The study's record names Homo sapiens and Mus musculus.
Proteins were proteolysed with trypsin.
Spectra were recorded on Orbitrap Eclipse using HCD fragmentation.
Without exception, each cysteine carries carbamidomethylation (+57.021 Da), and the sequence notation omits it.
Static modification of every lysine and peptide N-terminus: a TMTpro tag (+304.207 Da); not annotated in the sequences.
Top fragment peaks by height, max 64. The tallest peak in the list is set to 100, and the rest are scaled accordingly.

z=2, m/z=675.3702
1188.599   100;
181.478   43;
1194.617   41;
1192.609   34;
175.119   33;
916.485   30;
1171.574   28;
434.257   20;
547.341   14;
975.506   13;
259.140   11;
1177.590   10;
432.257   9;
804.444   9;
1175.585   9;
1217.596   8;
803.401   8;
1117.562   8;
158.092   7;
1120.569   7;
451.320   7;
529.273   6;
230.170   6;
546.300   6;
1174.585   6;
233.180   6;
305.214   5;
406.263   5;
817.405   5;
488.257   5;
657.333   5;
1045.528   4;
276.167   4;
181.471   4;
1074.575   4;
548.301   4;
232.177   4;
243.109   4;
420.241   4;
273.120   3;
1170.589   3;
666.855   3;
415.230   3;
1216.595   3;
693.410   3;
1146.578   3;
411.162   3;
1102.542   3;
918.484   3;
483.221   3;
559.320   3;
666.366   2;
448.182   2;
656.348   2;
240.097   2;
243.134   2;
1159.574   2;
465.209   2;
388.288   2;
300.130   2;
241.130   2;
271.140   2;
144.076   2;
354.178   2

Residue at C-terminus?
R (arginine).

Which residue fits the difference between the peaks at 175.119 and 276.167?
The gap comes to 101.048. The residue that fits is threonine (T), residue mass 101.048.

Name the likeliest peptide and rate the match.
EIEQNGVTR
Probability: 0.99

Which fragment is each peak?
175.119 = y1, 916.485 = y8, 434.257 = b1, 547.341 = b2, 975.506 = b6, 259.140 = y2-NH3, 432.257 = y4, 804.444 = b4, 803.401 = y7, 158.092 = y1-NH3, 529.273 = y5-NH3, 546.300 = y5, 305.214 = cleaved tag, 406.263 = a1, 657.333 = y6-NH3, 276.167 = y2, 1074.575 = b7, 666.855 = precursor-NH3²⁺, 415.230 = y4-NH3, 918.484 = b5, 666.366 = precursor-H2O²⁺, 656.348 = y6-H2O, 300.130 = internal-QNG, 271.140 = internal-NGV

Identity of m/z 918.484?
The ion b5 accounts for m/z 918.484: the first 5 residues (EIEQN), charge 1+.

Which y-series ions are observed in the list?
y1, y2, y4, y5, y7 and y8.